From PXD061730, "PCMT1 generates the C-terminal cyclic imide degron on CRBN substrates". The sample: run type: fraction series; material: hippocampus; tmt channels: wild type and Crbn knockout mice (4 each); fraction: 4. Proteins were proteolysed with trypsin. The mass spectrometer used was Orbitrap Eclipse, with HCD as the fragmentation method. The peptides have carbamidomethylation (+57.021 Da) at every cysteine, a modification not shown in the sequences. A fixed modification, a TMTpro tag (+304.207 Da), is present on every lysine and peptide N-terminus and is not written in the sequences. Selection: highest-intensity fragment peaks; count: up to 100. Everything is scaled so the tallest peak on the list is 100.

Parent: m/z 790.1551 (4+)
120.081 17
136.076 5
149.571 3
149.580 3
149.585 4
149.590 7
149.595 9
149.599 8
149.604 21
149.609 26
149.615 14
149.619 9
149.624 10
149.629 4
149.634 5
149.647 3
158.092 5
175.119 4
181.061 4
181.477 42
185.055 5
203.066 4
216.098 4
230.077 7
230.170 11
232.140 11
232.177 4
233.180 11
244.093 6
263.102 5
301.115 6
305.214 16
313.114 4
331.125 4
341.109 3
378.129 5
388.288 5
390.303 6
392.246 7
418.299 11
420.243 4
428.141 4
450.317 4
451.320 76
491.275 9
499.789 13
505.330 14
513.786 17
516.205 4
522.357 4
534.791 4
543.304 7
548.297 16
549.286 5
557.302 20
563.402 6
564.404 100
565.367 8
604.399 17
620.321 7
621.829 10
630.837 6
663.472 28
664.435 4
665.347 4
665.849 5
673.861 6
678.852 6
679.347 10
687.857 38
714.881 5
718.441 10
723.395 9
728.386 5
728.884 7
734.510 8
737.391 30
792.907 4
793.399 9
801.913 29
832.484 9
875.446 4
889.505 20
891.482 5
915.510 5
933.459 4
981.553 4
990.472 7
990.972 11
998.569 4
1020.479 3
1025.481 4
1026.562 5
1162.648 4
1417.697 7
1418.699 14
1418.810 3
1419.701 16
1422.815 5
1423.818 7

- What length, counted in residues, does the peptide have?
  23 residues.

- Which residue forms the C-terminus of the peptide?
  Lysine, i.e. K.

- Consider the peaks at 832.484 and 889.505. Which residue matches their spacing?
  The match is glycine (G): gap 57.021, residue mass 57.021.

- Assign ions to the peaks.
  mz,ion
451.320,y1+
564.404,y2+
663.472,y3+
734.510,y4+
392.246,b1+
505.330,b2+
604.399,b3+
718.441,b4+
832.484,b5+
889.505,b6+
1026.562,b7+
513.786,b7++
557.302,b8++
630.837,b9++
687.857,b10++
737.391,b11++
801.913,b12++
875.446,b13++
990.472,b15++
548.297,b8-H2O++
621.829,b9-H2O++
678.852,b10-H2O++
679.347,b10-NH3++
728.386,b11-H2O++
728.884,b11-NH3++
792.907,b12-H2O++
793.399,b12-NH3++
1025.481,b16-NH3++
998.569,a7+
185.055,int. DS-H2O
203.066,int. DS
216.098,int. SQ
230.077,int. DN
244.093,int. QD
263.102,int. FD
301.115,int. DNA
313.114,int. DSQ-H2O
331.125,int. DSQ
378.129,int. FDD
120.081,imm F
305.214,cleaved tag
990.972,b15++ M+1

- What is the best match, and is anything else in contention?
  SIVNNGHSFNVEFDDSQDNAVLK [0.99]